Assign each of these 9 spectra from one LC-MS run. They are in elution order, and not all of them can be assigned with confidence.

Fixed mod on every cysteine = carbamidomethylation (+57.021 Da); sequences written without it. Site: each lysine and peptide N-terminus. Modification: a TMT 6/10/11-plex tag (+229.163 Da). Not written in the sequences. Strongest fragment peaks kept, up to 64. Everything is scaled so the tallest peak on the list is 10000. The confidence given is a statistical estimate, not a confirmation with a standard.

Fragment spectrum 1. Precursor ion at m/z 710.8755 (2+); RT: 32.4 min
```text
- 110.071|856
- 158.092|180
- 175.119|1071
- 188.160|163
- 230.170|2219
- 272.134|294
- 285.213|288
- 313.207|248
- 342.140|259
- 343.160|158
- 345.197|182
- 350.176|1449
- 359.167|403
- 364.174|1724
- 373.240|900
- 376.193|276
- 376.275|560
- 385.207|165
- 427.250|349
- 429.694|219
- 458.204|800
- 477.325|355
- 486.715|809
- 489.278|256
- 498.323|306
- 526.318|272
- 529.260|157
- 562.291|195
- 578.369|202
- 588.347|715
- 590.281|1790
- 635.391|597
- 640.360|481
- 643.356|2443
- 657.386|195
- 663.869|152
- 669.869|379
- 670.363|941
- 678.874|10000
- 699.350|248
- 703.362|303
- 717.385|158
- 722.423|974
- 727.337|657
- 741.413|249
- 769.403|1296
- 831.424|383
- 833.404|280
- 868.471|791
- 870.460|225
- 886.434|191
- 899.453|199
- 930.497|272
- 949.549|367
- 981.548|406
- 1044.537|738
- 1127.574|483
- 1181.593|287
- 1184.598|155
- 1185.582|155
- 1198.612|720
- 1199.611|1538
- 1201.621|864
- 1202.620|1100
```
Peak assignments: y1 +R (175.119), y3 +SN (376.193), y4 +I (489.278), y5 +V (588.347), y6 +E (717.385), y7 +N (831.424), y8 +V (930.497), y9 +N (1044.537), b5 (833.404), y1-NH3 (158.092), y2-NH3 (272.134), y3-NH3 (359.167), b2-CH4SO (427.250), b3-CH4SO (526.318), b4-CH4SO (640.360), b5-CH4SO (769.403), b6-CH4SO (868.471), b7-CH4SO (981.548), precursor-CH4SO 2+ (678.874), intact tag (230.170)
Assignment: M(ox)NVNEVISNR (prob. 90%)

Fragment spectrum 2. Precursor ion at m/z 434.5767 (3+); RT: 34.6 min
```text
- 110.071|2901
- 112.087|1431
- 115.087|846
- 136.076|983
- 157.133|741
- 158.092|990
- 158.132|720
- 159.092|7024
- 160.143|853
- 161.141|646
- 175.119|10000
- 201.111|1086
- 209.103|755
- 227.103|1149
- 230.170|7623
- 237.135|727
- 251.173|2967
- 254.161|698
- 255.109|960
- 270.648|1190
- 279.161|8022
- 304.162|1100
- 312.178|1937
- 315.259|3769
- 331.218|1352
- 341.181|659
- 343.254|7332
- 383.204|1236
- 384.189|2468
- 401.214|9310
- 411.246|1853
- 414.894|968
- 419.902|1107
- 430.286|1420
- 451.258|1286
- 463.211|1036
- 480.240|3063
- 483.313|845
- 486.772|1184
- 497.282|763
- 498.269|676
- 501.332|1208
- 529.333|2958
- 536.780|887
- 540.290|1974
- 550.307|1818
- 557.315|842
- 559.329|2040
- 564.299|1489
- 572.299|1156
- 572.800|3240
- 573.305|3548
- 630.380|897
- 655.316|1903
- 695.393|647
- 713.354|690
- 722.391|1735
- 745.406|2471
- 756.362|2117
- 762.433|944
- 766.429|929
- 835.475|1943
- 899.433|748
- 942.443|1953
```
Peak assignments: y1 +R (175.119), y2 +E (304.162), y3 +P (401.214), y3 2+ (201.111), y4 +R (557.315), y4 2+ (279.161), y7 2+ +WTD (480.240), b1 +I (343.254), b2 +W (529.333), b3 +T (630.380), b4 +D (745.406), b5 2+ +R (451.258), y1-NH3 (158.092), y3-H2O (383.204), y3-NH3 (384.189), y4-NH3 (540.290), y4-NH3 2+ (270.648), y5-NH3 (655.316), y6-NH3 (756.362), y7-NH3 (942.443), a1 (315.259), PE internal (227.103), RP internal (254.161), imm(R-NH3) (112.087), imm(W) (159.092), intact tag (230.170)
Assignment: IWTDRPER (prob. 99%)

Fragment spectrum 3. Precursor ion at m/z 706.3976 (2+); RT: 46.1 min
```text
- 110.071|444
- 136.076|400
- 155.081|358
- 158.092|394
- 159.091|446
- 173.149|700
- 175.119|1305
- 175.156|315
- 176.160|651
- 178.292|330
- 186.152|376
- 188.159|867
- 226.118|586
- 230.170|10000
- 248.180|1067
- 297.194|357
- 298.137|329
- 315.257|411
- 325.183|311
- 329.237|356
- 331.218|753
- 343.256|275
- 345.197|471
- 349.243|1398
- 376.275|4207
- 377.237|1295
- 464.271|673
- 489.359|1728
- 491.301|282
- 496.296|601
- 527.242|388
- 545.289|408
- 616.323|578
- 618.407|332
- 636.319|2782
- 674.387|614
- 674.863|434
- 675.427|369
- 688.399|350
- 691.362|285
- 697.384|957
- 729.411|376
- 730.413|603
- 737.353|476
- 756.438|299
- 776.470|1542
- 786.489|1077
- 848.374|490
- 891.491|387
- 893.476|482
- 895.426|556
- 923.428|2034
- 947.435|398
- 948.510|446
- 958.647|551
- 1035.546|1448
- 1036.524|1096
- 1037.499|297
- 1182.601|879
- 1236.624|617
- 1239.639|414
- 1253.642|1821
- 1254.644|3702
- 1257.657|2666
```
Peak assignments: y1 +K (376.275), y2 +I (489.359), y3 +E (618.407), y4 +G (675.427), y5 +T (776.470), y6 +D (891.491), y7 +G (948.510), y8 +S (1035.546), b1 +F (377.237), b2 +S (464.271), b4 +GD (636.319), b5 +T (737.353), b7 +GE (923.428), b8 +I (1036.524), a1 (349.243), precursor-H2O 2+ (697.384), intact tag (230.170)
Assignment: FSGDTGEIK (prob. 99%)

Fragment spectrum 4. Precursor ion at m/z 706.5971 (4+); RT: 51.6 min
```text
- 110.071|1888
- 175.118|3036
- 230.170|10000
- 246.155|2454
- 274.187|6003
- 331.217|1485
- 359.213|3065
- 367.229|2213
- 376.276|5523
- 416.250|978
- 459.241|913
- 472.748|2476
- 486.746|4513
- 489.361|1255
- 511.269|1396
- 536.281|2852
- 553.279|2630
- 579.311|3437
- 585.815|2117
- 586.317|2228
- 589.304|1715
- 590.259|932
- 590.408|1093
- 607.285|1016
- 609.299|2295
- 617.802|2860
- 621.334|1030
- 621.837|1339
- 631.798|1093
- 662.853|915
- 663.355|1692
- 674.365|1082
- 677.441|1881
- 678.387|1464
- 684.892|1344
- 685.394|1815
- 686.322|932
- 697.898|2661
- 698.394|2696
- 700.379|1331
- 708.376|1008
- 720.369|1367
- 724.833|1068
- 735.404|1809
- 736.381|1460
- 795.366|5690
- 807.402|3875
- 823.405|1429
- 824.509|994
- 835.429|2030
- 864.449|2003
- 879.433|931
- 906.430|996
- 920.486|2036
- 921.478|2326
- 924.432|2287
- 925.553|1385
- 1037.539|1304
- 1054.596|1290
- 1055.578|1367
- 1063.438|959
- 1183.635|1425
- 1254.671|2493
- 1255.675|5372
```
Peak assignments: y1 +R (175.118), y2 +V (274.187), y4 +W(diox)D (607.285), y5 +I (720.369), y6 +S (807.402), y7 +L (920.486), b1 +H (367.229), b3 +PD (579.311), b5 +QQ (835.429), b6 2+ +H (486.746), b7 2+ +V (536.281), b8 2+ +V (585.815), b9 2+ +A (621.334), y4-NH3 (590.259), b10-H2O 2+ (662.853), imm(H) (110.071), intact tag (230.170), b8 2+ 13C (586.317), b9 2+ 13C (621.837)
Assignment: HPDQQHVVATGGQDGM(ox)LSIW(diox)DVR (prob. 90%)

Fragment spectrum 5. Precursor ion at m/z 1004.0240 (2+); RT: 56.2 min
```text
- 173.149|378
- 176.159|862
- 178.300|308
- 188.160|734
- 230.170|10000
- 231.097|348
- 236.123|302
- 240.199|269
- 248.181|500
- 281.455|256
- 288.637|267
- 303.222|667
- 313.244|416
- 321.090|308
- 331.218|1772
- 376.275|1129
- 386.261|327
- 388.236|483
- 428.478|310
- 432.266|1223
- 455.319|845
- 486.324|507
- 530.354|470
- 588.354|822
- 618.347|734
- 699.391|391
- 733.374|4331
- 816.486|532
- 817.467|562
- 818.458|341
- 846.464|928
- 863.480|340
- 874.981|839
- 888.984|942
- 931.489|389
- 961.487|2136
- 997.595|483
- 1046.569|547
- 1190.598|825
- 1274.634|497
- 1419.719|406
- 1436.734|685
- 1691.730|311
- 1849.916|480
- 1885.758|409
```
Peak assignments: y2 +PD (231.097), y3 +K (588.354), y5 +TQ (817.467), y7 +TQ (1046.569), b1 +T (331.218), b2 +T (432.266), b3 +W (618.347), b4 +D (733.374), b5 +I (846.464), b6 +D (961.487), b8 +TQ (1190.598), b10 +TQ (1419.719), b11 2+ +K (888.984), y4-NH3 (699.391), a1 (303.222), KP internal (455.319), QK internal (486.324), intact tag (230.170)
Assignment: TTWDIDTQTQKPD (prob. 99%)

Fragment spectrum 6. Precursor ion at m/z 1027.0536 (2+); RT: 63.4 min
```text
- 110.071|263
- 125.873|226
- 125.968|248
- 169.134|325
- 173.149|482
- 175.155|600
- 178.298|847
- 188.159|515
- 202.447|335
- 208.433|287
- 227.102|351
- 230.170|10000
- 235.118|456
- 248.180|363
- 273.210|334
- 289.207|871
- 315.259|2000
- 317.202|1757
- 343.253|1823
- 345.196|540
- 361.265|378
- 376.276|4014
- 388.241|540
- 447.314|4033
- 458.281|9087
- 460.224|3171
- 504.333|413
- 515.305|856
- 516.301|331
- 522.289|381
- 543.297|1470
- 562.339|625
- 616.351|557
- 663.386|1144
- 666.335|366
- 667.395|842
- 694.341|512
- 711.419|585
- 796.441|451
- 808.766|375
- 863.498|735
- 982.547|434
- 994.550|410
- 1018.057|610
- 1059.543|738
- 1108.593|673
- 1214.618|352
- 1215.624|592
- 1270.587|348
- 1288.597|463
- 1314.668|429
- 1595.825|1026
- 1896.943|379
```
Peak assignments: y1 +K (376.276), y2 +A (447.314), y3 +D (562.339), y4 +T (663.386), y6 +SL (863.498), y7 +M (994.550), y8 +N (1108.593), y13 (1595.825), b1 +I (343.253), b2 +N(deam) (458.281), b3 +G (515.305), b4 +T (616.351), b8 (1059.543), a1 (315.259), precursor-H2O 2+ (1018.057), intact tag (230.170)
Assignment: IN(deam)GTVTENMSLTDAK (prob. 90%)

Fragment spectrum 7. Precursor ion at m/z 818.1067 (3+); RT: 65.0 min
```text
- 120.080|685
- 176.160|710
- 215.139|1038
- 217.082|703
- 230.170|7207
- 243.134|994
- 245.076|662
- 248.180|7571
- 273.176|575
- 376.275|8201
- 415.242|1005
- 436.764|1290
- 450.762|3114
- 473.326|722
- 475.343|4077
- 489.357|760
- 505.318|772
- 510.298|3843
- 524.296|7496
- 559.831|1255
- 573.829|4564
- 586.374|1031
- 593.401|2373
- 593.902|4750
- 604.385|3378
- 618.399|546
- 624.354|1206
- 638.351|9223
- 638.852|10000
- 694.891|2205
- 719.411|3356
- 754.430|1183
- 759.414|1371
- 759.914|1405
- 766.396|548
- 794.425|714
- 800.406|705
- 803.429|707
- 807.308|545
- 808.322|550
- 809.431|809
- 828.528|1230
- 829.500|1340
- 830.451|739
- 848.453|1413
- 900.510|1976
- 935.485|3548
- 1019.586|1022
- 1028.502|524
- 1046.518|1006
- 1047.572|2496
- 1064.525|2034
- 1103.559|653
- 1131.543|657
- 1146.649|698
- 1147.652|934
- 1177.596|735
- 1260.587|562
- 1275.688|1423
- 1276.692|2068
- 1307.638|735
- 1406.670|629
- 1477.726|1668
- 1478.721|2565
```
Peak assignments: y1 +K (376.275), y4 +EVN(deam) (719.411), y5 +E (848.453), y7 +SE (1064.525), y11 2+ (759.914), b9 (1146.649), b9 2+ (573.829), b10 +E (1275.688), b10 2+ (638.351), b11 2+ +I (694.891), y5-H2O (830.451), y7-H2O (1046.518), b13-NH3 2+ (794.425), intact tag (230.170), b10 2+ 13C (638.852), b9 13C (1147.652), b10 13C (1276.692)
Assignment: GRM(ox)GSSLVIEISEEEVN(deam)K (prob. 50%); GRM(ox)GSSLVIEIESEEVN(deam)K (prob. 15%); GRM(ox)GSSLIVEISEEEVN(deam)K (prob. 5%)
The order of two neighbouring residues is in doubt.

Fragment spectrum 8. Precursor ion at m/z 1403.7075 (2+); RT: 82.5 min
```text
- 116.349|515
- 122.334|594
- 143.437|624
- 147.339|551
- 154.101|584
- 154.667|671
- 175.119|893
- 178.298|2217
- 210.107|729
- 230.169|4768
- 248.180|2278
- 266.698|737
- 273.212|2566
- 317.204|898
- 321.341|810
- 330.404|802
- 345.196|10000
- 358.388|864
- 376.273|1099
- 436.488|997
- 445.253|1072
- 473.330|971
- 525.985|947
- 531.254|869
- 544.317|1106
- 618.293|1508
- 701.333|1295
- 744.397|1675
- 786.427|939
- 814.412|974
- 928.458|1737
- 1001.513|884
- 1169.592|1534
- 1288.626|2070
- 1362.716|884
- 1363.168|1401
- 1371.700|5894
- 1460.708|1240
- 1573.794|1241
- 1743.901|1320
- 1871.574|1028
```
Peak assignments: y1 +R (175.119), y4 +QLQ (544.317), y6 +AE (744.397), y8 +QE (1001.513), y11 +SSL (1288.626), y13 +TA (1460.708), y14 +I (1573.794), y16 +GL (1743.901), b1 +N(deam) (345.196), b3 +GE (531.254), b4 +S (618.293), b6-CH4SO (814.412), b10-CH4SO (1169.592), a1 (317.204), precursor-CH4SO 2+ (1371.700), intact tag (230.169)
Assignment: N(deam)GESM(ox)LNAGLITASSLQEAEQLQR (prob. 90%)

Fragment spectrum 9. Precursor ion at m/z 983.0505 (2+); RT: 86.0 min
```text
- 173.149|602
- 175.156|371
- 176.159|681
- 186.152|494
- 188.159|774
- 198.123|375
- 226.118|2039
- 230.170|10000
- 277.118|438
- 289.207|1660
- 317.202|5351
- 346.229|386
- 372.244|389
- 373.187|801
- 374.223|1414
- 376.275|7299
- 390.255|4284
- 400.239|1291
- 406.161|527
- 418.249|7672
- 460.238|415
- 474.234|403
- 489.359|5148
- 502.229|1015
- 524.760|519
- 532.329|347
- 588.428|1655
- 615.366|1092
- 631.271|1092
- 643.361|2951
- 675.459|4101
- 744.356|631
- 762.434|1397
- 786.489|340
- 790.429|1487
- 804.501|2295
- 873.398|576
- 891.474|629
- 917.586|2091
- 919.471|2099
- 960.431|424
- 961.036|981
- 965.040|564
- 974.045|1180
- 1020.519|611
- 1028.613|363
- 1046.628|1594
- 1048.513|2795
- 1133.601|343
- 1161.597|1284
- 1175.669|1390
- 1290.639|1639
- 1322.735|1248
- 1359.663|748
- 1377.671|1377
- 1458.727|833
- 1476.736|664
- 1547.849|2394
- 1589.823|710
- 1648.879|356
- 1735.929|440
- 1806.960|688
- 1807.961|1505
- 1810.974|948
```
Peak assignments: y1 +K (376.275), y2 +L (489.359), y3 +V (588.428), y4 +S (675.459), y5 +E (804.501), y6 +L (917.586), y7 +E (1046.628), y8 +E (1175.669), y9 +F (1322.735), y11 +PQ (1547.849), b1 +S (317.202), b2 +T (418.249), b4 +PQ (643.361), b5 +F (790.429), b6 +E (919.471), b7 +E (1048.513), b8 +L (1161.597), b9 +E (1290.639), b10 +S (1377.671), b11 +V (1476.736), b12 +L (1589.823), y5-H2O (786.489), y7-H2O (1028.613), b2-H2O (400.239), b10-H2O (1359.663), b11-H2O (1458.727), a1 (289.207), a2 (390.255), a4 (615.366), a5 (762.434), a6 (891.474), a7 (1020.519), a8 (1133.601), precursor-H2O 2+ (974.045), PQ-CO internal (198.123), PQ internal (226.118), FE internal (277.118), PQF internal (373.187), FEE internal (406.161), TPQF internal (474.234), PQFE internal (502.229), PQFEE internal (631.271), PQFEEL internal (744.356), intact tag (230.170)
Assignment: STPQFEELESVLK (prob. 99%)

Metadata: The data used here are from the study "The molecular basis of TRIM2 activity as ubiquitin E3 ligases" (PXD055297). The study covers Homo sapiens and Mus musculus. Recorded for this sample: method: TMT isobaric labelling, high pH reversed-phase fractionation, nanoLC-MS/MS DDA; fraction: fraction 11. Peptides were produced with trypsin as the protease. Tandem mass spectra were obtained by HCD.